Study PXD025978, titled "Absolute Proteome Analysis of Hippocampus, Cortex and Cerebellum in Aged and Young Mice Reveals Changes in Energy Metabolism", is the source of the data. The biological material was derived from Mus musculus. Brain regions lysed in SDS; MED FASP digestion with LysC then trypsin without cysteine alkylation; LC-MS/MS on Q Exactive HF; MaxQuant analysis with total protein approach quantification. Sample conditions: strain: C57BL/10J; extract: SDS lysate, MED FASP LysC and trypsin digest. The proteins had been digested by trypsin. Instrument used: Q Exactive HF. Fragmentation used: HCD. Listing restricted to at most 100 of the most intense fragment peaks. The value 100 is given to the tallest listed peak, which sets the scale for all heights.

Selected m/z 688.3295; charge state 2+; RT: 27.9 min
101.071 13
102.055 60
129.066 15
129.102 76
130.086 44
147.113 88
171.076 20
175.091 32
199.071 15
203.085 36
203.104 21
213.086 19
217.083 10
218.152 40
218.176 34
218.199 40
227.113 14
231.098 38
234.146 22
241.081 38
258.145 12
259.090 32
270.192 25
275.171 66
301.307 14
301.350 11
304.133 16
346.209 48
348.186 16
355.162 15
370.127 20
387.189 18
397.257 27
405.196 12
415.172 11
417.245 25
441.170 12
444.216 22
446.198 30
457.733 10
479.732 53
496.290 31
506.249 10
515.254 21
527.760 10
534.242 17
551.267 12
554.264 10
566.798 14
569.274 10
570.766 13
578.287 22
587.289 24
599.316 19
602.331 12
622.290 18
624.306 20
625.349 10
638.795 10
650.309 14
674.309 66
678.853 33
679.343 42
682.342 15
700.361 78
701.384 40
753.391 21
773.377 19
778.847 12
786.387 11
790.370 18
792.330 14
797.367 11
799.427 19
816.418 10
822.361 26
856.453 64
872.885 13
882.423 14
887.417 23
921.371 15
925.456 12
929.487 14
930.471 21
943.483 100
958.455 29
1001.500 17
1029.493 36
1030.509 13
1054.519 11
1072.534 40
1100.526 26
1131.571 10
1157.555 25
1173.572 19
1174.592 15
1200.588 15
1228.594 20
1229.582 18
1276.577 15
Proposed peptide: VCTESGVTSDHLK
Confidence: 0.99
Modifications: none
Calculated mass: 1374.6449 Da
Share of listed intensity explained: 34%
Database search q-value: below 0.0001
From protein: Myotubularin-related protein 5 (Sbf1, Q6ZPE2)
Protein's organism: Mus musculus
Precursor neutral mass: 1374.644 Da
Annotation: 102.055 immonium E; 129.102 y1-H2O; 130.086 y1-NH3; 147.113 y1; 175.091 a2; 203.085 b2; 258.145 internal GVT; 304.133 b3; 397.257 y3; 441.170 internal TSDH; 527.760 y10-H2O^2+; 578.287 y11-H2O^2+; 587.289 y11^2+; 599.316 y5; 638.795 y12^2+; 700.361 y6; 799.427 y7; 856.453 y8; 943.483 y9; 1054.519 y10-H2O; 1072.534 y10; 1173.572 y11; 1276.577 y12
Likely also present: RLPEQEEEEEEEEEEK (3+, m/z 687.63): 270.192 b2; 405.196 y3; 496.290 b4; 534.242 y4; 753.391 b6; 792.330 y6; 921.371 y7